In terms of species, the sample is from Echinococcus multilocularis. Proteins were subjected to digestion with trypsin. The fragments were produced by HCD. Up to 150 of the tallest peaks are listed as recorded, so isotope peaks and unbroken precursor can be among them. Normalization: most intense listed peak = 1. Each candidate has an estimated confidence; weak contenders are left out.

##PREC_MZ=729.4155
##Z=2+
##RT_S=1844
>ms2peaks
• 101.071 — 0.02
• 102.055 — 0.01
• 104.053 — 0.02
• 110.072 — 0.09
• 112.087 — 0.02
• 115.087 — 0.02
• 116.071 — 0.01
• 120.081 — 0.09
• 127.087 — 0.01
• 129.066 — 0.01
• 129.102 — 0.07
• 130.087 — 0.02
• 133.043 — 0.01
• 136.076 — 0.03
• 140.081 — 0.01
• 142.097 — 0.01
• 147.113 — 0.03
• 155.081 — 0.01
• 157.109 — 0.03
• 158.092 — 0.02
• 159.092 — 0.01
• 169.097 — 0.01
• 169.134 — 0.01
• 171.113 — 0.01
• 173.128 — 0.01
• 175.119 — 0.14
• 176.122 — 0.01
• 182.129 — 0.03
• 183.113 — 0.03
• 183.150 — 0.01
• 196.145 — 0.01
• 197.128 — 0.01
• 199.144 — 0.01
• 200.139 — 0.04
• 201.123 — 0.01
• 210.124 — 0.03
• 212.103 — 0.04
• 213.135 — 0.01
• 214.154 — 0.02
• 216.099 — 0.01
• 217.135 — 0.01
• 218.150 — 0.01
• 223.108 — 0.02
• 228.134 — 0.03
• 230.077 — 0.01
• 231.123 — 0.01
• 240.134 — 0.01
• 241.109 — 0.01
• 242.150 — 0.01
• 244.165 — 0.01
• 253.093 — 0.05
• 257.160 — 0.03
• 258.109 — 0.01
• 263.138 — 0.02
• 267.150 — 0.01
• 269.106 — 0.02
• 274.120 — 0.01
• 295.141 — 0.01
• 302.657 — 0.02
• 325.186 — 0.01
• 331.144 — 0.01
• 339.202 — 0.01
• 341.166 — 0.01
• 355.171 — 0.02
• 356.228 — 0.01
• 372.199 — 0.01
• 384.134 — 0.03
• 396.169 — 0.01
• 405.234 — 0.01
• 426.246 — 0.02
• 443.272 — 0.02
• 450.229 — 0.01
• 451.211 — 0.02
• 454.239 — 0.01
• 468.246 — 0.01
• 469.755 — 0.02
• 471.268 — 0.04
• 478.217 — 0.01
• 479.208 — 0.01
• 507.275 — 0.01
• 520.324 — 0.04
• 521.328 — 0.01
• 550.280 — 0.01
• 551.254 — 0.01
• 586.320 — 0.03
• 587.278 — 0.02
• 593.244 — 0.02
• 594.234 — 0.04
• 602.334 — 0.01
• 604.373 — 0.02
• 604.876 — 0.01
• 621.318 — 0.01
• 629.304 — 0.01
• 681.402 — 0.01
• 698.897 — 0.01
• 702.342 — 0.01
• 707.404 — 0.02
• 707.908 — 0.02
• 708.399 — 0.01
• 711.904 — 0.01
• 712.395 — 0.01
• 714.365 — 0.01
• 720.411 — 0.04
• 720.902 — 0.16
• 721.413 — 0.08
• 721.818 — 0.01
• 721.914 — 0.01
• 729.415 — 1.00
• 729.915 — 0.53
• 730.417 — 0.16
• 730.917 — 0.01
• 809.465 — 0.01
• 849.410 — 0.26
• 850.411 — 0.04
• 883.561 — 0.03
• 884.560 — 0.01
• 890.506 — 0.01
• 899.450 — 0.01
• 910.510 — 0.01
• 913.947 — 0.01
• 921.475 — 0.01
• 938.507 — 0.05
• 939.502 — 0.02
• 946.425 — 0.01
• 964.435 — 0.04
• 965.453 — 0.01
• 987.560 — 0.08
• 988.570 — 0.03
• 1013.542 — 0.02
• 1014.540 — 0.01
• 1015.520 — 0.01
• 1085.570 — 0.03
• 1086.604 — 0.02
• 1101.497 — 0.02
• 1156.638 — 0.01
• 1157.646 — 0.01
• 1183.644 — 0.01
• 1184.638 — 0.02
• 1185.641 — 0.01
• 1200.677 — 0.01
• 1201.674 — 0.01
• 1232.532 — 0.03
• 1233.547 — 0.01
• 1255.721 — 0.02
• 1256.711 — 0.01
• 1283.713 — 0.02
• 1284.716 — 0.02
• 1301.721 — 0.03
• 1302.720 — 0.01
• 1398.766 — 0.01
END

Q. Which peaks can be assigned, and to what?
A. 175.119 -> y1 +R | 520.324 -> y4 +FVV | 890.506 -> y7 +LQE | 987.560 -> y8 +P | 1200.677 -> y10 +NV | 1301.721 -> y11 +T | 372.199 -> b3 +RTN | 471.268 -> b4 +V | 681.402 -> b6 +PL | 809.465 -> b7 +Q | 405.234 -> b7++ | 938.507 -> b8 +E | 469.755 -> b8++ | 1085.570 -> b9 +F | 1184.638 -> b10 +V | 1283.713 -> b11 +V | 157.109 -> y1-H2O | 158.092 -> y1-NH3 | 257.160 -> y2-NH3 | 356.228 -> y3-NH3 | 1183.644 -> y10-NH3 | 355.171 -> b3-NH3 | 454.239 -> b4-NH3 | 921.475 -> b8-NH3 | 443.272 -> a4 | 910.510 -> a8 | 1255.721 -> a11 | 720.411 -> p-H2O++ | 720.902 -> p-NH3++ | 729.415 -> p++ | 339.202 -> int. PLQ | 468.246 -> int. PLQE | 101.071 -> imm(Q) | 102.055 -> imm(E) | 112.087 -> imm(R-NH3) | 120.081 -> imm(F) | 176.122 -> y1 isotope | 521.328 -> y4 isotope | 729.915 -> p++ isotope | 730.417 -> p++ 2nd isotope | 730.917 -> p++ 3rd isotope | 939.502 -> b8 isotope | 988.570 -> y8 isotope | 1185.641 -> b10 isotope | 1201.674 -> y10 isotope | 1284.716 -> b11 isotope | 1302.720 -> y11 isotope

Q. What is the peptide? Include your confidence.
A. RTNVPLQEFVVR [firm]

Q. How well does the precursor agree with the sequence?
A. The calculated m/z equals 729.4148; accordingly, the error equals +1.0 ppm.

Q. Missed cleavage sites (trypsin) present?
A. n = 1; after R1.